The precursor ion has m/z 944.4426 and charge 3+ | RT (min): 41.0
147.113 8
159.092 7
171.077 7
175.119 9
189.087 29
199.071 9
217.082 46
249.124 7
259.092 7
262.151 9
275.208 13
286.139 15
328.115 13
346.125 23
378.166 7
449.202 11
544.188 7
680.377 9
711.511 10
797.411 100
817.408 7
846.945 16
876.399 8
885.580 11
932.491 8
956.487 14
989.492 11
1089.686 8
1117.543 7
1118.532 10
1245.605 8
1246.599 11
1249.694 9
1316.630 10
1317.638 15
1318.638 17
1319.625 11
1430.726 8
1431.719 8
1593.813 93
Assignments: 147.113: y1, 275.208: y2, 711.511: y6, 885.580: y8, 1249.694: y11, 1593.813: y14, 797.411: y14(2+), 846.945: y15(2+), 217.082: b2, 346.125: b3, 199.071: b2-H2O, 328.115: b3-H2O, 544.188: b5-H2O, 189.087: a2, 259.092: internal EE, 286.139: internal DVA, 378.166: internal YDV, 449.202: internal YDVA
Peptide matches:
1) SEESEEYDVAVPSC(+57.02)C(+57.02)GFSSPLLIKK - probable, 90%
Theoretical neutral mass: 2830.3041 Da
Precursor mass error: +0.7 ppm
Explained intensity: 67%
Residues whose order the peaks leave open: S1-E2, S4-A10, P12-C14, C15-F17, P20-I23

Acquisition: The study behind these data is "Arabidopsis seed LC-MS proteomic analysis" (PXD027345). Material from Arabidopsis thaliana was analysed. The study follows total protein levels in Arabidopsis seeds at five physiological stages of germination: dry seed and 6, 26, 48 and 72 hours after imbibition, each in three biological replicates. The proteome was compared with total and polysome-associated mRNA from the same extracts to test whether changes in polysome association precede changes in protein abundance. Experimental condition: strain: Columbia-0; material: germinating seeds; genotype: wild type; extract: total protein, chloroform/methanol precipitation, tryptic digest. Proteins were digested with trypsin. For these measurements the instrument was Q Exactive HF and fragmentation was done by HCD.